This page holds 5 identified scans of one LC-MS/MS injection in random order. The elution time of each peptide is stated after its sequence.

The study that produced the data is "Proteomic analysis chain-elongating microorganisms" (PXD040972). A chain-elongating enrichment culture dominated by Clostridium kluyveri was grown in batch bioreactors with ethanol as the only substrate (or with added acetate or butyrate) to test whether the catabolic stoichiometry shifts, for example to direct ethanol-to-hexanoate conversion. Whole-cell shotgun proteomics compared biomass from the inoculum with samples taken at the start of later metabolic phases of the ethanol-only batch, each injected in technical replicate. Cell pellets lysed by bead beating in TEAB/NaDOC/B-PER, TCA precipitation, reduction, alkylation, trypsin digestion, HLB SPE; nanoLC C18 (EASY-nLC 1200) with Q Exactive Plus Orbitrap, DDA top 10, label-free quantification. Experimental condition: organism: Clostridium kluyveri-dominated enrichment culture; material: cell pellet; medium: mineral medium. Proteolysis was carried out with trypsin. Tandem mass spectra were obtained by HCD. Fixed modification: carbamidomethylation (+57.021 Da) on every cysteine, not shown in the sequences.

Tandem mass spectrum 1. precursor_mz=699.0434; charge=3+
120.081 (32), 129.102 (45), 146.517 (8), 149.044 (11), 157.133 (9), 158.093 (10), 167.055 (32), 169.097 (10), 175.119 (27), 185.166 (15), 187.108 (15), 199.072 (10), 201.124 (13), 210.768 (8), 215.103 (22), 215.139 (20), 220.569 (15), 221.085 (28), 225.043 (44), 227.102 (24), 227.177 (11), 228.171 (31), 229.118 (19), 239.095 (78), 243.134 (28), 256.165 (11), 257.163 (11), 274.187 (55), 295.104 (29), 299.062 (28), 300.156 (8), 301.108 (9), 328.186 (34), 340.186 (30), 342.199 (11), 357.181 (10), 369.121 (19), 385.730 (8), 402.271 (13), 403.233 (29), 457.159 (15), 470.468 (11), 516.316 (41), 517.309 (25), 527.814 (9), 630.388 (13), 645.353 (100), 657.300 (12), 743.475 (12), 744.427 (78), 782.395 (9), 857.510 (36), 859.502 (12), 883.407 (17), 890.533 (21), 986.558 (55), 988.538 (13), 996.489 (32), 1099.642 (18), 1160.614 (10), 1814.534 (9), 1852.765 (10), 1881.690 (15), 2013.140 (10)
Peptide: VDLVDDPELLELVELEVR
Posterior probability: 99%
Could also be: none in contention
Peak assignments: 158.093 (y1-17); 175.119 (y1); 187.108 (a2); 201.124 (internal DL-28); 215.103 (b2); 215.139 (internal EL-28); 227.102 (internal PE); 227.177 (internal LL); 229.118 (internal DL); 243.134 (internal EL); 257.163 (y2-17); 274.187 (y2); 328.186 (b3); 340.186 (internal PEL); 403.233 (y3); 457.159 (internal DDPE); 516.316 (y4); 645.353 (y5); 657.300 (b6); 744.427 (y6); 857.510 (y7); 883.407 (b8); 986.558 (y8); 996.489 (b9); 1099.642 (y9)
Retention time: 128.7 min

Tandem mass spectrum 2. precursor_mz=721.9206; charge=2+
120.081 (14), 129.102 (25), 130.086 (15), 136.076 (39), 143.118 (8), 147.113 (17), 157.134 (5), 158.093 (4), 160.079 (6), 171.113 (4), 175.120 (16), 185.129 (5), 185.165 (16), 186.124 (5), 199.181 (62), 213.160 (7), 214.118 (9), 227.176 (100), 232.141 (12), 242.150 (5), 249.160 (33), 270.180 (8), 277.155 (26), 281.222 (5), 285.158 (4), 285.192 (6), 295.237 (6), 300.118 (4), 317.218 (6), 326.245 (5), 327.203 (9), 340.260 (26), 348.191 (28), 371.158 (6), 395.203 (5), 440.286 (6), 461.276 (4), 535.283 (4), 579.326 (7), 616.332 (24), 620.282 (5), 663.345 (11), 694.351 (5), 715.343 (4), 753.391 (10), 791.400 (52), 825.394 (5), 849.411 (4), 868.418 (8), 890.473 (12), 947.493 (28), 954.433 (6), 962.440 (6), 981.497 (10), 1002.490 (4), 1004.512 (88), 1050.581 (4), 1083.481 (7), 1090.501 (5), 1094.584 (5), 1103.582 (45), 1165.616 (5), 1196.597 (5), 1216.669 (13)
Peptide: ILIVGGVAGGASTATR
Posterior probability: 99%
Could also be: none in contention
Peak assignments: 143.118 (internal VA-28); 158.093 (y1-17); 171.113 (internal VA); 175.120 (y1); 185.165 (internal IV-28); 199.181 (a2); 213.160 (internal IV); 214.118 (internal VGG); 227.176 (b2); 270.180 (internal IVG); 285.158 (internal GGVA); 326.245 (internal LIV); 327.203 (internal IVGG); 340.260 (b3); 535.283 (y5); 663.345 (y7); 791.400 (y9); 890.473 (y10); 947.493 (y11); 1004.512 (y12); 1103.582 (y13); 1216.669 (y14)
Retention time: 61.8 min

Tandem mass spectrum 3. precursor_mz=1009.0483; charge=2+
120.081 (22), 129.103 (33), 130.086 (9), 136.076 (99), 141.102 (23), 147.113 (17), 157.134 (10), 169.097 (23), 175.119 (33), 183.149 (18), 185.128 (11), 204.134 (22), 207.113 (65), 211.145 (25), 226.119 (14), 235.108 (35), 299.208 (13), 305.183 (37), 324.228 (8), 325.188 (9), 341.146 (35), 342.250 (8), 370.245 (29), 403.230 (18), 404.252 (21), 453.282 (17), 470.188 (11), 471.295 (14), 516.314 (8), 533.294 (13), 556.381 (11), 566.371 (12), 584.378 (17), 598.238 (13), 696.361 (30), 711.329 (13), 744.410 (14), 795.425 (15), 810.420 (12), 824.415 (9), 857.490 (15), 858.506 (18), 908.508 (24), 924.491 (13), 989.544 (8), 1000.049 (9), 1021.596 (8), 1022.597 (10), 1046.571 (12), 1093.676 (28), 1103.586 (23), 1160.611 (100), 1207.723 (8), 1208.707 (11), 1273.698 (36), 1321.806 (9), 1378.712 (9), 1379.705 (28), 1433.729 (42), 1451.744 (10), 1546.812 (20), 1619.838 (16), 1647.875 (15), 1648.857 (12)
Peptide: KGLATLCIGGGMGTALIVER
Posterior probability: 99%
Could also be: none in contention
Peak assignments: 169.097 (b2-17); 175.119 (y1); 299.208 (b3); 342.250 (a4); 370.245 (b4); 403.230 (y3); 453.282 (b5-18); 471.295 (b5); 516.314 (y4); 556.381 (a6); 566.371 (b6-18); 584.378 (b6); 744.410 (b7); 857.490 (b8); 858.506 (y8); 989.544 (y9); 1000.049 (prec-18^2); 1046.571 (y10); 1103.586 (y11); 1160.611 (y12); 1273.698 (y13); 1433.729 (y14); 1546.812 (y15); 1647.875 (y16)
Likely co-fragmented peptide: SFYPAGDEQILVYEVTGK, charge 2, m/z 1008.50; its peaks: 147.113 (y1); 204.134 (y2); 235.108 (b2); 305.183 (y3); 404.252 (y4); 533.294 (y5); 696.361 (y6); 795.425 (y7); 908.508 (y8); 1021.596 (y9)
Retention time: 112.8 min

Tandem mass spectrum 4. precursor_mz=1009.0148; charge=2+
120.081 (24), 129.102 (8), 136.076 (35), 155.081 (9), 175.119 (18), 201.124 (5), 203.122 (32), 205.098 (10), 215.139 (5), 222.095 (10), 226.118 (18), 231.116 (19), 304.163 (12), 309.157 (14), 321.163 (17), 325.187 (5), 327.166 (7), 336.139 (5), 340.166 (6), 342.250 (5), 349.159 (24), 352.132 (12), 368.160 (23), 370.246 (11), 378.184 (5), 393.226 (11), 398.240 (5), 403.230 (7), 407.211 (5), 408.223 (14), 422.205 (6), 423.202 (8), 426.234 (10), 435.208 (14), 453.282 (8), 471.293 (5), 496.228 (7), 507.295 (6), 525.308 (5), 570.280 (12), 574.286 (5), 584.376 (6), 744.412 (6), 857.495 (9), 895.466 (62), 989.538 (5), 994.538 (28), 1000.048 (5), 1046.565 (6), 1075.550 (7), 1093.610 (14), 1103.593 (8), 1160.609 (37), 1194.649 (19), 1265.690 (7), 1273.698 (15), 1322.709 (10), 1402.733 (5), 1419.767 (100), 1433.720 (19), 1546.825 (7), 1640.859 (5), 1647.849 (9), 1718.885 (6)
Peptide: MVFGYPGATVVPIYEAFR
Posterior probability: 99%
Could also be: none in contention
Peak assignments: 120.081 (imm F); 136.076 (imm Y); 155.081 (internal PG); 175.119 (y1); 201.124 (internal TV); 203.122 (a2); 205.098 (internal FG); 226.118 (internal PGA); 231.116 (b2); 327.166 (internal PGAT); 368.160 (internal FGY); 378.184 (b3); 393.226 (y3); 407.211 (a4); 426.234 (internal PGATV); 435.208 (b4); 574.286 (internal PIYEA); 895.466 (y7); 994.538 (y8); 1093.610 (y9); 1194.649 (y10); 1265.690 (y11); 1322.709 (y12); 1402.733 (y13-17); 1419.767 (y13)
Retention time: 119.4 min

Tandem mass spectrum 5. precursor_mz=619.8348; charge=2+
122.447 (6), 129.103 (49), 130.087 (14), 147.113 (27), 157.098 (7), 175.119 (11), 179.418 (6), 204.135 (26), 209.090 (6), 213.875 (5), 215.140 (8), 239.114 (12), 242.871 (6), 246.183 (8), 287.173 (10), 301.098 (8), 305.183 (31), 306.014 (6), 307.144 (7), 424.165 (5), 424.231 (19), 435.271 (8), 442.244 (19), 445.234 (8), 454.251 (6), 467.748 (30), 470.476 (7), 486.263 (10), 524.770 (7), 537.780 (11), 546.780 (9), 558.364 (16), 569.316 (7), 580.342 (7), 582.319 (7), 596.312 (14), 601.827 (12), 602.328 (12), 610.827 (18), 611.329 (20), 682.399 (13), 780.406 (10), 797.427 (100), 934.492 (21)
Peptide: RVQANLDHTGK
Posterior probability: 99%
Could also be: none in contention
Peak assignments: 129.103 (y1-18); 130.087 (y1-17); 147.113 (y1); 204.135 (y2); 239.114 (internal HT); 287.173 (y3-18); 305.183 (y3); 424.231 (y4-18); 442.244 (y4); 467.748 (b8^2); 537.780 (b10-18^2); 546.780 (b10^2); 569.316 (b5); 610.827 (prec-18^2); 611.329 (prec-17^2); 682.399 (b6); 780.406 (b7-17); 797.427 (b7); 934.492 (b8)
Retention time: 4.2 min